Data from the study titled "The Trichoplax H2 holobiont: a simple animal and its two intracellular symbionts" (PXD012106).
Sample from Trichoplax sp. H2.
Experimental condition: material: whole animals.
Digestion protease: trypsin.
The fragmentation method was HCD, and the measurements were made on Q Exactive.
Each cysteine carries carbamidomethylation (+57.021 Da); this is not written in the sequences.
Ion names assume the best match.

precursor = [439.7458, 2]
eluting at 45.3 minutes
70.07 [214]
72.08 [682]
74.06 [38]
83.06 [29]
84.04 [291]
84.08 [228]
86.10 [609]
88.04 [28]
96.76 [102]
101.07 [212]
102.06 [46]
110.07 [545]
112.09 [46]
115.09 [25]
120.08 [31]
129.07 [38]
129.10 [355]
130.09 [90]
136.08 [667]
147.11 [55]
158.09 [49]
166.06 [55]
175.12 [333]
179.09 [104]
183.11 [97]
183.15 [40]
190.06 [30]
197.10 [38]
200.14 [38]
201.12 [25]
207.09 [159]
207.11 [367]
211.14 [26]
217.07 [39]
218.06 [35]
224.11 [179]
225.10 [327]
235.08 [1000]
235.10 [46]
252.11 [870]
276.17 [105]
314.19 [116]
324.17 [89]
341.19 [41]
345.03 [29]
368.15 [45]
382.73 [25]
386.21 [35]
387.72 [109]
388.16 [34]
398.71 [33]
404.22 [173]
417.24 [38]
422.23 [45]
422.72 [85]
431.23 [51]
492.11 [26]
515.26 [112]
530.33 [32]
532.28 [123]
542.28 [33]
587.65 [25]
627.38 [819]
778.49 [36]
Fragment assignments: 175.12 y1 +R, 417.24 y3 +LE, 530.33 y4 +I, 627.38 y5 +P, 314.19 y5^2, 382.73 y6^2 +H, 252.11 b2 +NH, 158.09 y1-NH3, 235.08 b2-NH3, 224.11 a2, 431.23 prec-NH3^2, 183.15 int. PI-CO, 211.14 int. PI, 70.07 immonium P, 84.04 immonium E-H2O, 86.10 immonium L/I, 102.06 immonium E, 110.07 immonium H, 112.09 immonium R-NH3
Proposed sequence: NHPILER
How sure: 95%
Formula: C38H63N13O11; Monoisotopic mass: 877.4770 Da; Mass error: +0.1 ppm; Backbone bonds with an ion: 5 of 6; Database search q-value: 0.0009; Protein match: Caffeoyl-CoA O-methyltransferase (TRIADDRAFT_38523, B3SD90)